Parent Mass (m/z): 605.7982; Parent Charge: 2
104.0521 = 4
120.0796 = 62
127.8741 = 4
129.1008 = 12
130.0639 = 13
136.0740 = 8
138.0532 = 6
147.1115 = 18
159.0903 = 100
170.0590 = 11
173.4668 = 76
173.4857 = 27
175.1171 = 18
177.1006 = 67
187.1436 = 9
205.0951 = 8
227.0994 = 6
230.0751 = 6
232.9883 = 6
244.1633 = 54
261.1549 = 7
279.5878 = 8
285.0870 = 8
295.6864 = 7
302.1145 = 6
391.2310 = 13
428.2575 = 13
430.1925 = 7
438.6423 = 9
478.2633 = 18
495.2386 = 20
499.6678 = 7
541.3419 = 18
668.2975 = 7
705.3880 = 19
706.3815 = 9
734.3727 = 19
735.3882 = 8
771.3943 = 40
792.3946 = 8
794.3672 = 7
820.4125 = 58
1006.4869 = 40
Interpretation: GFWDNISFPK, 99%
Calculated mass: 1209.5819 Da | Mass error: -0.0 ppm | Share of listed intensity explained: 57% | Cleavages seen: 7 of 9 | Neutral mass: 1209.582 Da | Residues whose order the peaks leave open: G1-F2, N5-I6
Labelled peaks:
104.0521 = 4 [none]
120.0796 = 62 [F immonium]
127.8741 = 4 [none]
129.1008 = 12 [y1-H2O]
130.0639 = 13 [none]
136.0740 = 8 [none]
138.0532 = 6 [none]
147.1115 = 18 [y1]
159.0903 = 100 [W immonium]
170.0590 = 11 [none]
173.4668 = 76 [none]
173.4857 = 27 [none]
175.1171 = 18 [none]
177.1006 = 67 [a2]
187.1436 = 9 [none]
205.0951 = 8 [b2]
227.0994 = 6 [none]
230.0751 = 6 [int DN]
232.9883 = 6 [none]
244.1633 = 54 [y2]
261.1549 = 7 [none]
279.5878 = 8 [none]
285.0870 = 8 [none]
295.6864 = 7 [none]
302.1145 = 6 [none]
391.2310 = 13 [y3]
428.2575 = 13 [none]
430.1925 = 7 [int DNIS]
438.6423 = 9 [none]
478.2633 = 18 [y4]
495.2386 = 20 [y8-NH3^2]
499.6678 = 7 [none]
541.3419 = 18 [none]
668.2975 = 7 [none]
705.3880 = 19 [y6]
706.3815 = 9 [none]
734.3727 = 19 [none]
735.3882 = 8 [none]
771.3943 = 40 [none]
792.3946 = 8 [none]
794.3672 = 7 [none]
820.4125 = 58 [y7]
1006.4869 = 40 [y8]

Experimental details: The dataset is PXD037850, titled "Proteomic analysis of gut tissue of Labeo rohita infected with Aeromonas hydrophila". Origin (species): Labeo rohita. The sample: material: intestine tissue; treatment: vehicle (PBS injection); time: 48 hours post infection. Digestion of the proteins employed trypsin. For these measurements the instrument was Orbitrap Fusion and fragmentation was done by HCD.